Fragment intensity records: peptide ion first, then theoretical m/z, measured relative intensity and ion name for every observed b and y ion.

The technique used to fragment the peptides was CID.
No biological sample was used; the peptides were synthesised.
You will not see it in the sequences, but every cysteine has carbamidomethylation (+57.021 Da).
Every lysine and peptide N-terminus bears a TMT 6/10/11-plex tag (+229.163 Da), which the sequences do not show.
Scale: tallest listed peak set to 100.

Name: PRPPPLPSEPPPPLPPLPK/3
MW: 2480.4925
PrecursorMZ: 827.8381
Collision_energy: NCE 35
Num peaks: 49
376.276 9 y1
390.763 15 y5^2
444.287 2 b6^2
447.305 1 y6^2
473.328 14 y2
483.324 2 b2
492.813 2 b7^2
495.831 1 y7^2
536.329 3 b8^2
544.357 28 y8^2
580.377 2 b3
586.413 5 y3
592.884 23 y9^2
600.851 12 b9^2
641.410 100 y10^2
649.377 23 b10^2
677.430 2 b4
683.465 8 y4
697.903 17 b11^2
705.932 3 y11^2
746.430 7 b12^2
749.448 3 y12^2
774.482 7 b5
780.518 38 y5
794.956 13 b13^2
797.974 12 y13^2
851.498 29 b14^2
854.516 3 y14^2
887.566 8 b6
893.602 3 y6
900.024 3 b15^2
903.042 1 y15^2
948.551 2 b16^2
951.569 2 y16^2
984.619 2 b7
990.655 7 y7
1000.095 6 y17^2
1005.093 3 b17^2
1053.619 4 b18^2
1071.651 3 b8
1078.146 5 y18^2
1087.708 11 y8
1184.760 8 y9
1200.694 56 b9
1281.813 5 y10
1297.747 7 b10
1394.799 1 b11
1497.888 5 y12
1701.989 5 b14

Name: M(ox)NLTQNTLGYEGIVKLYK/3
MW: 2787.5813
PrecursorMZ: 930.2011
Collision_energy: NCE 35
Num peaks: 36
376.276 56 y1
491.249 10 b2
505.344 7 y4^2
539.339 37 y2
554.878 29 y5^2
604.333 17 b3
611.420 10 y6^2
639.931 93 y7^2
652.423 32 y3
704.452 32 y8^2
785.984 31 y9^2
814.495 100 y10^2
833.439 7 b5
871.037 34 y11^2
921.561 39 y12^2
947.482 10 b6
978.582 17 y13^2
1009.681 41 y4
1042.611 14 y14^2
1048.529 15 b7
1069.090 66 b15^2
1093.135 3 y15^2
1108.749 32 y5
1125.632 54 b16^2
1149.677 39 y16^2
1161.614 41 b8
1207.164 66 b17^2
1218.635 5 b9
1278.855 15 y7
1381.698 14 b10
1407.898 19 y8
1510.741 7 b11
1567.762 14 b12
1570.961 19 y9
1627.982 19 y10
1956.157 5 y13

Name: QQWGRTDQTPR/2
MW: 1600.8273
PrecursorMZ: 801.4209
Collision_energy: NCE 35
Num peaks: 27
272.172 5 y2
358.229 3 b1
373.219 2 y3
443.248 1 b5^2
465.741 3 y8^2
486.287 3 b2
501.278 63 y4
551.286 4 b7^2
558.781 2 y9^2
615.315 2 b8^2
616.305 4 y5
622.810 2 y10^2
665.839 6 b9^2
672.367 3 b3
714.365 8 b10^2
717.353 4 y6
729.388 4 b4
873.454 1 y7
885.489 3 b5
930.475 1 y8
986.537 3 b6
1101.564 100 b7
1116.554 1 y9
1229.622 2 b8
1244.613 2 y10
1330.670 3 b9
1427.723 3 b10

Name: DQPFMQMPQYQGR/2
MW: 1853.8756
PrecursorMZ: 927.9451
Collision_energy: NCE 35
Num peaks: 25
345.197 60 b1
360.199 2 y3
473.256 55 b2
504.240 2 y8^2
523.262 9 y4
569.760 2 y9^2
570.308 9 b3
651.321 2 y5
691.821 1 y11^2
717.377 32 b4
748.374 96 y6
848.417 28 b5
879.414 41 y7
976.476 66 b6
1007.473 23 y8
1107.516 79 b7
1138.513 28 y9
1204.569 2 b8
1285.582 12 y10
1332.628 12 b9
1382.634 100 y11
1495.691 9 b10
1510.693 40 y12
1623.750 4 b11
1680.771 7 b12

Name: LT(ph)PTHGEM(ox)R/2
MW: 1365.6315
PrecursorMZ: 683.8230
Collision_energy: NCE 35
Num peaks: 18
322.154 6 y2
323.142 1 y5^2
343.254 6 b1
422.193 2 y7^2
430.217 1 b5^2
451.197 1 y3
508.218 6 y4
523.250 2 b7^2
524.268 25 b2
596.767 2 b8^2
621.321 12 b3
645.277 8 y5
843.378 100 y7
859.428 3 b5
916.449 2 b6
1024.392 1 y8
1045.492 9 b7
1192.527 3 b8

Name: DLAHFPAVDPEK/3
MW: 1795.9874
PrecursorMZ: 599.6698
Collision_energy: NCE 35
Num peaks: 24
301.689 10 y3^2
333.692 34 b4^2
345.197 2 b1
359.203 3 y4^2
376.276 37 y1
407.226 37 b5^2
408.737 1 y5^2
444.255 1 y6^2
455.753 11 b6^2
458.281 2 b2
491.271 59 b7^2
492.782 91 y7^2
505.318 9 y2
529.318 15 b3
540.806 44 b8^2
566.316 20 y8^2
602.371 7 y3
666.377 44 b4
717.398 37 y4
813.446 100 b5
816.466 14 y5
887.504 4 y6
984.556 21 y7
1195.631 3 b9

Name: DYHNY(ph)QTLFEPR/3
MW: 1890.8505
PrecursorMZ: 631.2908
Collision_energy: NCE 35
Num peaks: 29
272.172 76 y2
323.163 6 b3^2
331.187 1 y5^2
345.197 21 b1
380.185 24 b4^2
381.711 1 y6^2
401.214 8 y3
501.700 40 b5^2
508.260 11 b2
548.283 29 y4
565.729 30 b6^2
567.255 3 y8^2
616.253 20 b7^2
645.319 25 b3
661.367 24 y5
672.795 31 b8^2
692.806 3 y10^2
746.329 26 b9^2
759.362 4 b4
762.414 31 y6
774.338 28 y11^2
810.850 100 b10^2
859.377 2 b11^2
890.473 19 y7
1002.392 4 b5
1130.451 2 b6
1133.503 6 y8
1231.498 1 b7
1247.546 3 y9

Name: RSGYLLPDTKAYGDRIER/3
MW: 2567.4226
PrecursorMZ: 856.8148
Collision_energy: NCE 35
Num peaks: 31
287.177 3 y4^2
344.690 7 y5^2
386.271 5 b1
417.246 8 y3
460.282 2 b6^2
530.325 1 b3
566.322 4 b8^2
573.347 20 y4
668.880 2 y9^2
688.374 8 y5
693.388 3 b4
719.404 58 y10^2
776.918 3 y11^2
795.474 9 b10^2
806.472 9 b5
825.444 20 y12^2
830.993 40 b11^2
912.525 4 b12^2
919.556 9 b6
938.528 2 y14^2
941.035 3 b13^2
979.496 2 y8
998.549 94 b14^2
1020.060 2 y15^2
1048.571 5 y16^2
1076.599 6 b15^2
1092.087 19 y17^2
1131.636 100 b8
1133.141 12 b16^2
1197.663 86 b17^2
1996.090 2 b14